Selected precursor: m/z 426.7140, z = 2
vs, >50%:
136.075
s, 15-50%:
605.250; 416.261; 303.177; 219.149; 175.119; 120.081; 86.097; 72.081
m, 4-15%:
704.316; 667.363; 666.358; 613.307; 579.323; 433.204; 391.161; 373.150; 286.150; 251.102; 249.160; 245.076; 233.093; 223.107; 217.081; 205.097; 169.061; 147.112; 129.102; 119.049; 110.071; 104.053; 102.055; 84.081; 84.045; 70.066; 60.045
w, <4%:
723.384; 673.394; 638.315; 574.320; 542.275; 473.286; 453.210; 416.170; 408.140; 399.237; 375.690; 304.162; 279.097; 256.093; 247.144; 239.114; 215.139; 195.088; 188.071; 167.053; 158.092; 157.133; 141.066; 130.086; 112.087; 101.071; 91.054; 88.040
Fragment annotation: 60.045 imm S | 84.045 imm E-18 | 86.097 imm L/I | 101.071 imm Q | 102.055 a1 | 112.087 imm R-17 | 136.075 imm Y | 158.092 y1-17 | 169.061 b2-18 | 175.119 y1 | 223.107 int. SY-28 | 233.093 int. SY-18 | 251.102 int. SY | 256.093 b3-18 | 286.150 y2-17 | 303.177 y2 | 399.237 y3-17 | 416.261 y3 | 579.323 y4 | 666.358 y5 | 723.384 y6
Best hit: EGSYIQR
Estimated probability: 0.99
Modified residues: none
Chemical formula: C36H57N11O13
Bonds covered: 6 of 6
From protein: General vesicular transport factor p115 (Uso1, Q9Z1Z0)
Location: 252-258
Taxon: Mus musculus
Neutral mass: 851.413 Da
Order taken from the database: none

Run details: The material is from Mus musculus. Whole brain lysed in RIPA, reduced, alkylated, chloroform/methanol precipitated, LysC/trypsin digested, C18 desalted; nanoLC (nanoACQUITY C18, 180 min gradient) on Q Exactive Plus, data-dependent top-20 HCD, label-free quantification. The sample: material: whole brain; genotype: microglia-specific Grb2 knockout (Cx3cr1-Cre Grb2 fl/fl); health: hydrocephalus. Enzyme used for proteolysis: trypsin. The mass spectrometer used was Q Exactive Plus, with HCD as the fragmentation method.